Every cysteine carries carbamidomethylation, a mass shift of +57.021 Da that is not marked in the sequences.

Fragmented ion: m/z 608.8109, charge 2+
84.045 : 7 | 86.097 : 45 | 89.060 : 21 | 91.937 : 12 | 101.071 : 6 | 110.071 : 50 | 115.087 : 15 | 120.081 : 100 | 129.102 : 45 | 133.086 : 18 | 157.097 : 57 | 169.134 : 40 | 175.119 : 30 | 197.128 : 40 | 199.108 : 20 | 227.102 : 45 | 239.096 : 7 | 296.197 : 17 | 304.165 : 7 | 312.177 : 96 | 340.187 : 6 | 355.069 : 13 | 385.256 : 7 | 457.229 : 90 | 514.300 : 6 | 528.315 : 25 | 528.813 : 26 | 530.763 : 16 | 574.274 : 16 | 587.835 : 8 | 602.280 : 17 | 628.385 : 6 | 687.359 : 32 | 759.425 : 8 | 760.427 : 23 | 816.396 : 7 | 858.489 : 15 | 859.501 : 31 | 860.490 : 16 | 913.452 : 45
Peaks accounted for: y1+ at 175.119, y2+ at 312.177, y4+ at 574.274, y5+ at 687.359, y6+ at 816.396, y7+ at 913.452, y7++ at 457.229, y8++ at 530.763, b1+ at 157.097, b2+ at 304.165, a1+ at 129.102, int PE-CO at 199.108, int PE at 227.102, int PEL at 340.187, int PELFD at 602.280, E-H2O immonium at 84.045, L/I immonium at 86.097, H immonium at 110.071, F immonium at 120.081
Proposed peptide: [Carbamyl]-LFPELFDHR
Chance of being right: 0.99
Formula: C57H81N15O15; Monoisotopic mass: 1215.6037 Da; Share of listed intensity explained: 67%; Source protein: BEN domain-containing protein 3 (BEND3, Q5T5X7); Residues: 418-426

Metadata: The sample was taken from Homo sapiens. Enzymatic digestion was performed using trypsin. Acquired with HCD fragmentation.